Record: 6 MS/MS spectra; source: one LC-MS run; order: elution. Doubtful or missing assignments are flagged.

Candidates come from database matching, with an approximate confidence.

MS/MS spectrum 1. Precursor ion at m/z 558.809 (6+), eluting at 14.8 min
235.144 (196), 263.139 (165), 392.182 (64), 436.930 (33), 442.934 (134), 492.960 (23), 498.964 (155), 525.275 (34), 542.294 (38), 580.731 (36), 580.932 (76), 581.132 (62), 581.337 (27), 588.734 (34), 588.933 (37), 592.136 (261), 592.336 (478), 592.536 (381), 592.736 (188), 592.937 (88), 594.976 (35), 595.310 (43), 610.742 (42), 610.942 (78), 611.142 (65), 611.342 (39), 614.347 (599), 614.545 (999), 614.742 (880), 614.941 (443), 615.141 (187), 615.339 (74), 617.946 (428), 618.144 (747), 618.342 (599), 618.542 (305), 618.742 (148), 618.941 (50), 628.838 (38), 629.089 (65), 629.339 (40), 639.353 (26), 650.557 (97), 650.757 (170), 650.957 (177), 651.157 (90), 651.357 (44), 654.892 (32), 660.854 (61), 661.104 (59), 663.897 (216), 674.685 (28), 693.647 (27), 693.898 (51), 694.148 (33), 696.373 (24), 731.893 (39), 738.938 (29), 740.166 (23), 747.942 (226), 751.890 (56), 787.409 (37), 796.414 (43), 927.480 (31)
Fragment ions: 235.14 [a2]; 263.14 [b2]; 392.18 [b3]; 442.93 [y14 3+]; 498.96 [y16 3+]; 594.98 [b21 3+]; 595.31 [b21 3+ isotope]; 654.89 [y14-H2O 2+]; 663.90 [y14 2+]; 674.69 [b24 3+]; 738.94 [y16-H2O 2+]; 747.94 [y16 2+]; 927.48 [b22 2+]
Peptide matches:
* VYEGGAPAGAPKKSGGAAAAAAPAPAAEAGGKGKKGKK - 0.60
Measured neutral mass: 3346.810 Da

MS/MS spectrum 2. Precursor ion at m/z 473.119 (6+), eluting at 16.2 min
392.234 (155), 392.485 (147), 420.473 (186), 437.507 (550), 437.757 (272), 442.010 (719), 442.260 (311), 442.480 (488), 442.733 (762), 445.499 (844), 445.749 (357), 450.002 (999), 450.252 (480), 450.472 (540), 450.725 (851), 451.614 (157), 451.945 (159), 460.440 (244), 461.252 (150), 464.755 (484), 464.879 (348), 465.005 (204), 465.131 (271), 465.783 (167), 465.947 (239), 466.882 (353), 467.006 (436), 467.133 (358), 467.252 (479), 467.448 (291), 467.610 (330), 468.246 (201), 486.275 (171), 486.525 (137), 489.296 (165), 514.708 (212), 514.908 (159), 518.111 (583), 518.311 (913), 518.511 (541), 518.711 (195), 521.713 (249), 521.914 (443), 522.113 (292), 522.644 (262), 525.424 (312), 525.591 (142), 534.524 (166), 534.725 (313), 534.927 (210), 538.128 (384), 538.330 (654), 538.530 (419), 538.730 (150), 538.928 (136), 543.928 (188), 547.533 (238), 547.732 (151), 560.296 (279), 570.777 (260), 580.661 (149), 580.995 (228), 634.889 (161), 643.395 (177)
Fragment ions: 464.76 [b8 2+]; 522.64 [y13 3+]; 634.89 [b11 2+]
Peptide matches:
* TKEQANKKLVKTVKKEKAFPSRKF - 0.60
Measured neutral mass: 2832.670 Da

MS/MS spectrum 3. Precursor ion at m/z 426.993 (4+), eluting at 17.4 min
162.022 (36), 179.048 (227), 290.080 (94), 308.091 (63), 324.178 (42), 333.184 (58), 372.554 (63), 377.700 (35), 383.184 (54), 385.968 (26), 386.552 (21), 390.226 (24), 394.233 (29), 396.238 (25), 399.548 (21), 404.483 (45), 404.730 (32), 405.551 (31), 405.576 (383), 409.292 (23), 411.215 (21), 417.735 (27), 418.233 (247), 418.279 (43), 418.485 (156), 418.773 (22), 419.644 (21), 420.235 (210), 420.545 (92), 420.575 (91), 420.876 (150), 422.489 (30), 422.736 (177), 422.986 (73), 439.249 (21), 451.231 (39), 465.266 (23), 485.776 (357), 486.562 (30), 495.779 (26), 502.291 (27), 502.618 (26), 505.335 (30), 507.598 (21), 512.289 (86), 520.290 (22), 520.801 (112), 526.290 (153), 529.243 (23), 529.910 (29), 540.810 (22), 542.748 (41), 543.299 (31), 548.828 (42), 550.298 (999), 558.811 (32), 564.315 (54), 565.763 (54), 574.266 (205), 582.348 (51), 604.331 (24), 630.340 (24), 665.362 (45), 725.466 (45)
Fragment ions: 324.18 [y5-H2O 2+]; 333.18 [y5 2+]; 404.73 [b8-NH3 2+]; 422.49 [precursor-H2O 4+]; 422.74 [precursor-NH3 4+]; 422.99 [precursor-NH3 4+ isotope]; 451.23 [y3]; 512.29 [b10-NH3 2+]; 520.80 [b10 2+]; 526.29 [y14 3+]; 564.32 [y4]; 604.33 [y10 2+]; 665.36 [y5]
Peptide matches:
* KANAIGRNSKTIREF - 0.90
Mods: none | Calculated mass: 1703.9431 Da | Measured neutral mass: 1703.943 Da

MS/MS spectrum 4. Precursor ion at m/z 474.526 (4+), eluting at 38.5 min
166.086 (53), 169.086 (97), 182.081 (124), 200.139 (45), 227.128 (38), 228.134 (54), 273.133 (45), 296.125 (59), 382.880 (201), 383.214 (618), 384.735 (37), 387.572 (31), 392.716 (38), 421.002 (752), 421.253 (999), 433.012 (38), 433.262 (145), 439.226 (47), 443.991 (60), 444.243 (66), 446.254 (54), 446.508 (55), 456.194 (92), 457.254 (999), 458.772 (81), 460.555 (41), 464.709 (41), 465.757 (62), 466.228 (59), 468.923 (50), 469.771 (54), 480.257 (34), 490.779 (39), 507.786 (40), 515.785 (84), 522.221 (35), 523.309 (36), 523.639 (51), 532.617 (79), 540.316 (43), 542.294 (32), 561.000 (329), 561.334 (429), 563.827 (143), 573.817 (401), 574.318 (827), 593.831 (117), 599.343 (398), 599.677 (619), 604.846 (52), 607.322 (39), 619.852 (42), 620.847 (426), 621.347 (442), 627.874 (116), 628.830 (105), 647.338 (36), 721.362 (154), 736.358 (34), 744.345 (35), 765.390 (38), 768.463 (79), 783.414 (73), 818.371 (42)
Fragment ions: 421.00 [y15 4+]; 421.25 [y7-NH3 2+]; 433.26 [b8 2+]; 490.78 [b9 2+]; 515.79 [y9 2+]; 523.31 [y14 3+]; 523.64 [y14 3+ isotope]; 561.00 [y15 3+]; 561.33 [y15 3+ isotope]; 593.83 [y11 2+]; 599.34 [y16 3+]; 599.68 [y16 3+ isotope]
Peptide matches:
* VDLRPKGVDGSRVERVL - 0.90
Mods: none | Calculated mass: 1894.0748 Da | Measured neutral mass: 1894.075 Da

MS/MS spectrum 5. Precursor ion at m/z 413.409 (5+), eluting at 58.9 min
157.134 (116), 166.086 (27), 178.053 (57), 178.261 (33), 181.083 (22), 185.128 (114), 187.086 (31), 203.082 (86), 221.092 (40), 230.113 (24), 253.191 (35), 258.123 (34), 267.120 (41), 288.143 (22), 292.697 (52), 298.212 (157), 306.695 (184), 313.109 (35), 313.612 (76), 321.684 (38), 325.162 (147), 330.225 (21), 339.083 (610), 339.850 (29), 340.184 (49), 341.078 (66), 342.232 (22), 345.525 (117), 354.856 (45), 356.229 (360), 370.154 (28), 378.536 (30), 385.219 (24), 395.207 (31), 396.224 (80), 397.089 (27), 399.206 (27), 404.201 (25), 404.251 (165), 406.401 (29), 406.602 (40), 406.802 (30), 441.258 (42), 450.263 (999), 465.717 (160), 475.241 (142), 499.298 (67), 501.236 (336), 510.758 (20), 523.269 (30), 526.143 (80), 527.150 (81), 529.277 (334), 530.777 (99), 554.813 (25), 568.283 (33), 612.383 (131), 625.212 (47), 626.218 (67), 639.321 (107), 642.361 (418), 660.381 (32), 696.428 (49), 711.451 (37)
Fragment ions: 354.86 [b8 3+]; 378.54 [b9 3+]; 465.72 [y7 2+]; 475.24 [b7 2+]; 501.24 [y8 2+]; 523.27 [b8-NH3 2+]
Peptide matches:
* KKERYDEIANEMRHML - 0.60
Measured neutral mass: 2062.009 Da

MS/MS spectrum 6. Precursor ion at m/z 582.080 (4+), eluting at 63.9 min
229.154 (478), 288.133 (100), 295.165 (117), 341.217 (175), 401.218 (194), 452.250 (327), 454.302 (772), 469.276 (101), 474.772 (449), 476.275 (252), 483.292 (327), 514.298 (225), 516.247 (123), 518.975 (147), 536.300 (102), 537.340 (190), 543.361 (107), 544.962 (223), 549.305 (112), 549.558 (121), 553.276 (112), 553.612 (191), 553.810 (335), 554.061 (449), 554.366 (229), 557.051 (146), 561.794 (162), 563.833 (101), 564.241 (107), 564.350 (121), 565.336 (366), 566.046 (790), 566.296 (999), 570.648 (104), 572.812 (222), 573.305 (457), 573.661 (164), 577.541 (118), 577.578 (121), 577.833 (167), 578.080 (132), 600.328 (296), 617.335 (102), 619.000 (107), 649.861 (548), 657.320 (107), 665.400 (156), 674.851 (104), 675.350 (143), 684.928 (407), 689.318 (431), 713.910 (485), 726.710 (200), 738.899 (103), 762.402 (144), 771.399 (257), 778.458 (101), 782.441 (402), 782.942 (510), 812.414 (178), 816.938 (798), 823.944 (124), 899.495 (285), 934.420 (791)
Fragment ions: 476.28 [y13 3+]; 514.30 [b9 2+]; 518.98 [y14 3+]; 543.36 [y5]; 563.83 [b10 2+]; 577.58 [precursor-H2O 4+]; 577.83 [precursor-H2O 4+ isotope]; 578.08 [precursor-H2O 4+ 2nd isotope]; 600.33 [y11 2+]; 649.86 [y12 2+]; 713.91 [y13 2+]; 771.40 [b7]; 899.50 [b8]
Peptide matches:
* ASEREVVKKVGRDAQEALARL - 0.90
Mods: none | Calculated mass: 2324.2924 Da | Measured neutral mass: 2324.291 Da

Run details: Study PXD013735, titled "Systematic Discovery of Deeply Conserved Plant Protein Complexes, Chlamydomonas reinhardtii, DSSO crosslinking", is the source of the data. Species of origin: Chlamydomonas reinhardtii. The proteins underwent chymotrypsin digestion. Acquisition details: instrument Orbitrap Fusion Lumos, fragmentation CID.